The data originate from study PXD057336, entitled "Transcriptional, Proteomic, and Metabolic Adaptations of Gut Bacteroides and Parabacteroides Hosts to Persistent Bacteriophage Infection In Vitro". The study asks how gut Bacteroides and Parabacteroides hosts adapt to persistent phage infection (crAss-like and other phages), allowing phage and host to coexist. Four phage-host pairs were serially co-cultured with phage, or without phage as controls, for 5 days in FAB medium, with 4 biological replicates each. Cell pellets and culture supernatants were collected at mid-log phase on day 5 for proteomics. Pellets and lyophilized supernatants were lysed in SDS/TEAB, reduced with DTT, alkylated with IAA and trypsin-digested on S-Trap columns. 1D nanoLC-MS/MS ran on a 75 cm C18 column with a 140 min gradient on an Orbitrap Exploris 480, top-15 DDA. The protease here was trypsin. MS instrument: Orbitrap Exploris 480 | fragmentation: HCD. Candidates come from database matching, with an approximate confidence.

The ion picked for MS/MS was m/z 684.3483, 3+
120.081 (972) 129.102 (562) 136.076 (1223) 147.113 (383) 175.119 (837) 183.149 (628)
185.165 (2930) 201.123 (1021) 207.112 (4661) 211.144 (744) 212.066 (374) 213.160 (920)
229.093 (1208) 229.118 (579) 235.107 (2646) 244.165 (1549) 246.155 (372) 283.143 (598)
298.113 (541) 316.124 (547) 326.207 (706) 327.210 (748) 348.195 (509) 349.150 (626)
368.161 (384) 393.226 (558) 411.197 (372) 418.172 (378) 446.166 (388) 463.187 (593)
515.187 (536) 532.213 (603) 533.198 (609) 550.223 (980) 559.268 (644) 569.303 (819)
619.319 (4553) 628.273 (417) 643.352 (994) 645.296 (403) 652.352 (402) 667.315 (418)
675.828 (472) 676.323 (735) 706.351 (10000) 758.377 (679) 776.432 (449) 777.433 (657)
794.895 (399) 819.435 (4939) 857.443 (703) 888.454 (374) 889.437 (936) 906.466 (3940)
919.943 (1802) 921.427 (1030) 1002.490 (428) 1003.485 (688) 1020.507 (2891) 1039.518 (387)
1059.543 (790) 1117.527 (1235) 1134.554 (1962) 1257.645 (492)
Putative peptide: LVSYTETPDKNAPDYLPK
P(correct): 0.90
Modifications: none; Monoisotopic mass: 2050.0259 Da; Mass error: -1.4 ppm; Backbone bonds with an ion: 5 of 17; Residues whose order the peaks leave open: L1-V2, S3-Y4, T5-T7, P8-L16
Peak assignments:
120.081 (972)(unknown) 129.102 (562)(y1-H2O) 136.076 (1223)(Imm-Y) 147.113 (383)(y1) 175.119 (837)(unknown) 183.149 (628)(unknown)
185.165 (2930)(a2) 201.123 (1021)(unknown) 207.112 (4661)(unknown) 211.144 (744)(unknown) 212.066 (374)(unknown) 213.160 (920)(b2)
229.093 (1208)(unknown) 229.118 (579)(unknown) 235.107 (2646)(unknown) 244.165 (1549)(y2) 246.155 (372)(unknown) 283.143 (598)(unknown)
298.113 (541)(unknown) 316.124 (547)(unknown) 326.207 (706)(unknown) 327.210 (748)(unknown) 348.195 (509)(unknown) 349.150 (626)(unknown)
368.161 (384)(unknown) 393.226 (558)(unknown) 411.197 (372)(unknown) 418.172 (378)(unknown) 446.166 (388)(unknown) 463.187 (593)(unknown)
515.187 (536)(unknown) 532.213 (603)(unknown) 533.198 (609)(unknown) 550.223 (980)(unknown) 559.268 (644)(b10-NH3 2+) 569.303 (819)(unknown)
619.319 (4553)(unknown) 628.273 (417)(unknown) 643.352 (994)(unknown) 645.296 (403)(unknown) 652.352 (402)(unknown) 667.315 (418)(unknown)
675.828 (472)(unknown) 676.323 (735)(unknown) 706.351 (10000)(unknown) 758.377 (679)(unknown) 776.432 (449)(unknown) 777.433 (657)(unknown)
794.895 (399)(y14 2+) 819.435 (4939)(unknown) 857.443 (703)(unknown) 888.454 (374)(unknown) 889.437 (936)(unknown) 906.466 (3940)(unknown)
919.943 (1802)(y16 2+) 921.427 (1030)(unknown) 1002.490 (428)(unknown) 1003.485 (688)(unknown) 1020.507 (2891)(unknown) 1039.518 (387)(unknown)
1059.543 (790)(unknown) 1117.527 (1235)(unknown) 1134.554 (1962)(unknown) 1257.645 (492)(y11)